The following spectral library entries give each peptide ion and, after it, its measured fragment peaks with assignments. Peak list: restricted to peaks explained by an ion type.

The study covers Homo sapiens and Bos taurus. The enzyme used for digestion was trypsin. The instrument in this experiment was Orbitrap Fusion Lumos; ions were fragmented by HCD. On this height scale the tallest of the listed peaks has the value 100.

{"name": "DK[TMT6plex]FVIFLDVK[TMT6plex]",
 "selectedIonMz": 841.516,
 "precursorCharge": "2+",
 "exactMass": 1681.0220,
 "data": {"475.34": [100, "y2"], "230.17": [67, "intact tag"], "1207.69": [63, "b8"], "719.43": [59, "b4"], "784.00": [55, "y9^2"], "376.28": [54, "y1"], "850.52": [42, "y5"], "620.36": [42, "b3"], "832.51": [39, "b5"], "1092.66": [32, "b7"], "979.58": [31, "b6"], "473.29": [29, "b2"], "963.61": [24, "y6"], "590.37": [23, "y3"], "703.45": [22, "y4"], "691.43": [19, "a4"], "1062.68": [12, "y7"], "592.37": [12, "a3"], "604.40": [11, "K[TMT6plex]FV internal"], "717.49": [11, "K[TMT6plex]FVI internal"], "505.33": [10, "K[TMT6plex]F internal"], "804.52": [10, "a5"], "1209.75": [7, "y8"], "120.08": [6, "imm F"], "445.30": [5, "a2"], "1306.76": [5, "b9"], "951.59": [4, "a6"], "261.16": [4, "IF internal"], "233.16": [3, "IF-28 internal"]}}
P(correct): 0.99

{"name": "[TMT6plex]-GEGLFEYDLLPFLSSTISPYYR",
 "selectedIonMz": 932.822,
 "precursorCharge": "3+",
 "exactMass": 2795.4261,
 "data": {"1431.73": [100, "y12 13C"], "862.45": [87, "b6"], "1140.54": [82, "b8"], "1430.73": [66, "y12"], "1073.53": [59, "y9"], "217.13": [55, "PF-28 internal"], "733.41": [52, "b5"], "586.34": [51, "b4"], "1254.63": [48, "b9 13C"], "1253.62": [48, "b9"], "245.13": [48, "PF internal"], "1025.51": [41, "b7"], "1367.71": [37, "b10 13C"], "1366.71": [34, "b10"], "120.08": [34, "imm F"], "1186.61": [30, "y10"], "136.08": [29, "imm Y"], "598.30": [27, "y4"], "685.33": [26, "y5"], "201.12": [25, "LS internal"], "986.49": [18, "y8"], "997.52": [17, "a7"], "798.41": [15, "y6"], "899.46": [15, "y7"], "1333.68": [14, "y11"], "279.10": [13, "YD internal"], "321.16": [12, "y2-17"]}}
P(correct): 0.90